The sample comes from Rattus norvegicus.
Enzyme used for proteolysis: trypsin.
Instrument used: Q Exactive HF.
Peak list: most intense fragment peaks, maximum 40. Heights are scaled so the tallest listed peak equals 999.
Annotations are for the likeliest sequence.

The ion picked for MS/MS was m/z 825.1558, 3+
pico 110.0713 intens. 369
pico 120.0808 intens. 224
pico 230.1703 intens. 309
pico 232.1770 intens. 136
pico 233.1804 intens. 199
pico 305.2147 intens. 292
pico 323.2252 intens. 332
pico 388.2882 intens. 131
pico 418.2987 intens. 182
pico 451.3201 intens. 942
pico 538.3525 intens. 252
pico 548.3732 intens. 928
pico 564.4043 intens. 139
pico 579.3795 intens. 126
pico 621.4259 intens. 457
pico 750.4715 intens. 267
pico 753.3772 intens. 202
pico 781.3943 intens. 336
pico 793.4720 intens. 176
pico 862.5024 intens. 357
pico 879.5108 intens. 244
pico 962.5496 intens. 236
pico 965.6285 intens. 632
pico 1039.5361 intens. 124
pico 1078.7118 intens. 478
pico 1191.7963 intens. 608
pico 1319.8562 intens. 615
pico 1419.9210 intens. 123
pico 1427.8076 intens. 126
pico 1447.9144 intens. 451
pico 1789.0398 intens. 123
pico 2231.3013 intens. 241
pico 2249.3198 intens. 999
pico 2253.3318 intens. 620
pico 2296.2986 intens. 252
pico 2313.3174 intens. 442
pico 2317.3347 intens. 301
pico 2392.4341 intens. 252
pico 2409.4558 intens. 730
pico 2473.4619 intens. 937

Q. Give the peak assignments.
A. 305.2147 is intact tag, 418.2987 is b1, 451.3201 is y1, 564.4043 is y2, 621.4259 is y3, 750.4715 is y4, 862.5024 is b9^2, 879.5108 is y5, 962.5496 is y6-CH4SO, 965.6285 is b3, 1078.7118 is b4, 1191.7963 is b5, 1319.8562 is b6, 1419.9210 is a7, 1447.9144 is b7, 1789.0398 is b10-CH4SO, 2473.4619 is precursor

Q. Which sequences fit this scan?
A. (tmtpro)-IK(tmtpro)DLLQQM(ox)EEGLK(tmtpro)
Conf.: 0.99